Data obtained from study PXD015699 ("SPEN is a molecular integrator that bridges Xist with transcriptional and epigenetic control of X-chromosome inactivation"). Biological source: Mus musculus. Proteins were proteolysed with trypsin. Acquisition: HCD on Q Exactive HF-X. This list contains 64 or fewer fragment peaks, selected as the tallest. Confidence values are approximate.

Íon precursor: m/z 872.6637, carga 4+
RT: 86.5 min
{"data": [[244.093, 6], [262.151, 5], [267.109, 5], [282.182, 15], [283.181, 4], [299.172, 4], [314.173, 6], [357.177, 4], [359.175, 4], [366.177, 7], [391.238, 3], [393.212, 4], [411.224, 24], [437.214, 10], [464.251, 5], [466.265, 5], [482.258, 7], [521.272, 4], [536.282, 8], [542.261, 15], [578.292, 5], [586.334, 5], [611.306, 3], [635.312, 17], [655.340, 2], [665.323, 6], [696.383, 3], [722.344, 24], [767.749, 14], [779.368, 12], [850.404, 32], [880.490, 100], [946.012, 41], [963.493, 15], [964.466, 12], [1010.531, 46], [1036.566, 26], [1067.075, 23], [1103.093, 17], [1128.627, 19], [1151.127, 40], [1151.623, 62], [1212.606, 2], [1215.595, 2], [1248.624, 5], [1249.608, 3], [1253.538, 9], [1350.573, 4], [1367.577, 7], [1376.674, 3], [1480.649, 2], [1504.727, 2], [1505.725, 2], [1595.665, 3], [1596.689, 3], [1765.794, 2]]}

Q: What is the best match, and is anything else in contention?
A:
1. [Acetyl]-SHVAVENALGLDQQFAGLDLNSSDNQSGGSTASR (0.99)

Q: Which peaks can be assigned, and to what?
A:
* 850.404 = b_8
* 722.344 = y_8
* 635.312 = y_7
* 963.493 = b_9
* 779.368 = b_7
* 437.214 = b_4
* 1253.538 = y_13
* 536.282 = b_5
* 1367.577 = y_14
* 366.177 = b_3
* 665.323 = b_6
* 267.109 = b_2
* 262.151 = y_2
* 578.292 = y_6
* 1248.624 = b_12
* 357.177 = int(LDQ)
* 521.272 = y_5
* 299.172 = int(NAL)
* 1595.665 = y_16
* 1376.674 = b_13
* 1505.725 = b_14 13C
* 1504.727 = b_14
* 1765.794 = y_18
* 1480.649 = y_15

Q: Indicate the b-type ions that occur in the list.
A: b2, b3, b4, b5, b6, b7, b8, b9, b12, b13 and b14.

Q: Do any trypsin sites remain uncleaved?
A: Missed cleavages: none.

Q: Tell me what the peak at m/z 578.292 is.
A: For m/z 578.292, the assignment is y_6: the last 6 residues (GSTASR), charge 1+.

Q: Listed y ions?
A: y2, y5, y6, y7, y8, y13, y14, y15, y16 and y18.